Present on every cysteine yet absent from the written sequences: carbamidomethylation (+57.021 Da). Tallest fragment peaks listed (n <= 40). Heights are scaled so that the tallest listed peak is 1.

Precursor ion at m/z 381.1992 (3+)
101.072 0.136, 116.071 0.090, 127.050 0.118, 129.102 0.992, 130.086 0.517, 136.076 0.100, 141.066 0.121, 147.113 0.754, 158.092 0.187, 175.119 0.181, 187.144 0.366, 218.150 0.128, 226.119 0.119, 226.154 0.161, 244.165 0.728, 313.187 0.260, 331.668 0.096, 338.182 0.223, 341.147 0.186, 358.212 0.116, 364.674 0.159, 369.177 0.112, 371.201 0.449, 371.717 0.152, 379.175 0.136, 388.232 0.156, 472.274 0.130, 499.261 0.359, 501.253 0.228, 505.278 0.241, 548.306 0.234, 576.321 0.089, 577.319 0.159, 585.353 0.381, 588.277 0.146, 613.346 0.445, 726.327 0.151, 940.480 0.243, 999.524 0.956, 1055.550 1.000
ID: SPQDNKDIPK - 90%
Modifications: none
Molecular formula: C48H80N14O18
Backbone bonds with an ion: 3 of 9
Protein: Dynein axonemal heavy chain 7 (Dhc36C, A0A6H2EJG3)
Residues: 3348-3357
Species: Drosophila melanogaster
Order not fixed by the main ion series: S1-K6, D7-I8
Identified fragments: 101.072 immonium Q, 129.102 y1-18, 130.086 y1-17, 147.113 y1, 226.154 y2-18, 244.165 y2, 341.147 int(PQD), 472.274 y4, 940.480 y8-17

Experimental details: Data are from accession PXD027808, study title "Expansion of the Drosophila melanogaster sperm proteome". The sample comes from Drosophila melanogaster. Experimental condition: strain: w1118; material: sperm from seminal vesicles; time: 7 days old; medium: cornmeal medium. Protein digestion was performed with trypsin. MS/MS acquired on Q Exactive.